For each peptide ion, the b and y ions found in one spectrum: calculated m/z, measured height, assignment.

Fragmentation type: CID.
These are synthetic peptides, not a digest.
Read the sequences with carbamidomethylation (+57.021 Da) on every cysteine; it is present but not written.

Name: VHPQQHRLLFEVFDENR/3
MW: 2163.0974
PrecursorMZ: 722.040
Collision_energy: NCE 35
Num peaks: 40
237.135 54 b2
267.119 1 y4^2
289.162 10 y2
334.187 2 b3
340.654 1 y5^2
364.185 1 b6^2
390.188 1 y6^2
418.204 23 y3
442.236 3 b7^2
454.709 2 y7^2
462.246 2 b4
498.778 5 b8^2
528.243 3 y8^2
533.231 7 y4
555.320 17 b9^2
590.305 4 b5
628.854 17 b10^2
641.327 2 y10^2
680.300 18 y5
693.375 30 b11^2
727.363 1 b6
742.910 17 b12^2
779.368 13 y6
787.907 18 y12^2
816.444 10 b13^2
851.937 5 y13^2
873.957 37 b14^2
883.465 2 b7
908.411 8 y7
915.966 8 y14^2
938.479 33 b15^2
964.492 999 y15^2
995.500 2 b16^2
996.549 4 b8
1055.479 13 y8
1109.633 1 b9
1168.563 4 y9
1256.701 1 b10
1281.647 3 y10
1385.744 1 b11

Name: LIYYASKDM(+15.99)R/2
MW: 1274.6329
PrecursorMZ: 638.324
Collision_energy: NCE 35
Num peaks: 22
227.175 64 b2
322.154 522 y2
362.176 13 y6^2
390.239 91 b3
420.237 5 b7^2
437.181 66 y3
443.708 59 y7^2
525.240 777 y8^2
551.268 8 b9^2
553.302 38 b4
565.276 66 y4
581.782 48 y9^2
624.339 49 b5
652.308 175 y5
711.371 24 b6
723.345 200 y6
839.466 46 b7
886.409 196 y7
954.493 999 b8
1049.472 234 y8
1101.529 18 b9
1162.556 1 y9

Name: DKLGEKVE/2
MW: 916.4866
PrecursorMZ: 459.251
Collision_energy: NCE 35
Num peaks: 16
148.060 269 y1
244.129 117 b2
247.129 61 y2
272.142 36 b5^2
281.148 11 y5^2
336.190 9 b6^2
357.213 186 b3
375.224 113 y3
385.724 376 b7^2
401.737 999 y7^2
504.266 164 y4
543.277 87 b5
561.288 414 y5
671.372 87 b6
674.372 515 y6
770.441 197 b7

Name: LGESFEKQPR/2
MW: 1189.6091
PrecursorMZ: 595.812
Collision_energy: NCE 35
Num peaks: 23
171.113 14 b2
175.119 46 y1
272.172 406 y2
300.155 70 b3
329.188 18 y5^2
387.187 98 b4
396.200 15 b7^2
400.230 428 y3
446.238 553 y7^2
460.230 26 b8^2
510.759 276 y8^2
528.325 650 y4
534.256 65 b5
539.270 999 y9^2
657.368 481 y5
663.298 102 b6
791.393 120 b7
804.436 318 y6
891.468 351 y7
919.452 270 b8
1016.505 45 b9
1020.511 61 y8
1077.532 46 y9

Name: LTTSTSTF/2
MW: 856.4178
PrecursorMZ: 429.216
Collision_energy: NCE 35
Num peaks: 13
166.086 999 y1
215.139 198 b2
267.134 357 y2
316.187 315 b3
354.166 343 y3
403.219 543 b4
455.214 515 y4
504.266 325 b5
542.246 302 y5
591.298 101 b6
643.293 24 y6
692.346 368 b7
744.341 10 y7

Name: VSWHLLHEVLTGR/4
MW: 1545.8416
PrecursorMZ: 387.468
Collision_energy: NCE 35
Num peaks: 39
167.098 3 y3^2
175.119 34 y1
187.108 22 b2
223.640 14 y4^2
232.140 16 y2
255.627 8 b4^2
271.152 4 y7^3
273.174 10 y5^2
291.829 4 b7^3
308.847 56 y8^3
312.169 4 b5^2
333.188 69 y3
334.843 20 b8^3
337.695 6 y6^2
367.866 84 b9^3
373.187 35 b3
392.228 24 y10^3
406.225 18 y7^2
437.240 24 b7^2
439.243 3 b11^3
446.272 78 y4
454.254 280 y11^3
458.251 22 b12^3
462.767 21 y8^2
483.265 999 y12^3
501.761 99 b8^2
510.246 6 b4
519.309 22 y9^2
545.341 16 y5
551.296 90 b9^2
587.838 42 y10^2
607.838 17 b10^2
623.330 1 b5
658.362 1 b11^2
674.383 6 y6
736.414 2 b6
873.473 1 b7
1002.516 1 b8
1101.584 1 b9

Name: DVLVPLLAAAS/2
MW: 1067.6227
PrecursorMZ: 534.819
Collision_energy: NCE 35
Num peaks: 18
177.087 15 y2
215.103 95 b2
248.124 18 y3
319.161 99 y4
328.187 240 b3
427.255 705 b4
432.245 61 y5
524.308 5 b5
545.329 4 y6
637.392 32 b6
642.382 999 y7
741.451 72 y8
750.476 224 b7
821.513 84 b8
854.535 126 y9
892.550 88 b9
953.603 1 y10
963.587 75 b10

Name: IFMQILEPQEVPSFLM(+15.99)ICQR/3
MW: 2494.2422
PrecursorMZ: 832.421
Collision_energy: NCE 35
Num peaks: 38
261.160 16 b2
303.178 25 y2
362.167 15 y5^2
392.200 40 b3
418.710 17 y6^2
463.208 133 y3
492.244 38 y7^2
520.259 69 b4
576.292 150 y4
584.286 999 y9^2
633.343 269 b5
698.342 54 y11^2
723.328 131 y5
746.427 264 b6
762.371 94 y12^2
810.897 555 y13^2
836.412 1 y6
875.419 762 y14^2
875.470 762 b7
931.961 116 y15^2
972.522 86 b8
983.480 94 y7
988.503 56 y16^2
1052.532 82 y17^2
1070.512 88 y8
1100.581 31 b9
1118.052 114 y18^2
1167.565 735 y9
1191.586 13 y19^2
1229.623 220 b10
1266.633 223 y10
1328.692 420 b11
1395.676 8 y11
1512.777 2 b13
1620.787 1 y13
1659.845 13 b14
1862.914 2 y15
1919.965 2 b16

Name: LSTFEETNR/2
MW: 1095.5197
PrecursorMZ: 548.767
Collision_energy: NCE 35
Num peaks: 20
175.119 25 y1
201.123 157 b2
260.130 3 y4^2
289.162 106 y2
302.171 27 b3
324.651 9 y5^2
390.210 313 y3
398.185 70 y6^2
448.709 886 y7^2
449.239 886 b4
492.225 107 y8^2
519.252 560 y4
578.282 94 b5
648.295 999 y5
707.325 62 b6
795.363 638 y6
808.372 36 b7
896.411 793 y7
922.415 28 b8
983.443 162 y8

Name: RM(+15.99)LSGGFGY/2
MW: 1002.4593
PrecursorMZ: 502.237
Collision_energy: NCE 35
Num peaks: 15
182.081 406 y1
239.103 562 y2
281.144 2 b5^2
304.144 23 b2
383.189 53 b7^2
386.171 143 y3
411.700 259 b8^2
417.228 121 b3
443.193 40 y4
561.281 71 b5
587.246 95 y6
618.303 184 b6
700.330 28 y7
765.371 999 b7
822.393 782 b8

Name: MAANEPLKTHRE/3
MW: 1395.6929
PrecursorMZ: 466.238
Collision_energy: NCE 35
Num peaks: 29
148.060 1 y1
203.085 61 b2
221.114 1 y3^2
271.638 4 y4^2
274.122 13 b3
304.162 2 y2
335.685 5 y5^2
388.165 3 b4
392.227 1 y6^2
428.223 2 b8^2
440.754 53 y7^2
441.220 53 y3
478.747 1 b9^2
505.275 8 y8^2
517.208 5 b5
542.268 13 y4
547.277 1 b10^2
562.296 48 y9^2
597.815 570 y10^2
614.260 6 b6
625.327 9 b11^2
633.333 999 y11^2
670.363 3 y5
727.344 4 b7
783.447 1 y6
855.439 1 b8
880.500 4 y7
956.487 1 b9
1009.543 1 y8

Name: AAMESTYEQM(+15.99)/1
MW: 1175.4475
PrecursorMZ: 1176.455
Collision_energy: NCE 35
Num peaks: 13
403.165 41 b4
423.154 60 y3
490.197 28 b5
586.218 318 y4
591.244 92 b6
687.265 207 y5
754.308 338 b7
774.297 326 y6
883.350 646 b8
903.340 155 y7
1011.409 999 b9
1034.380 340 y8
1105.418 21 y9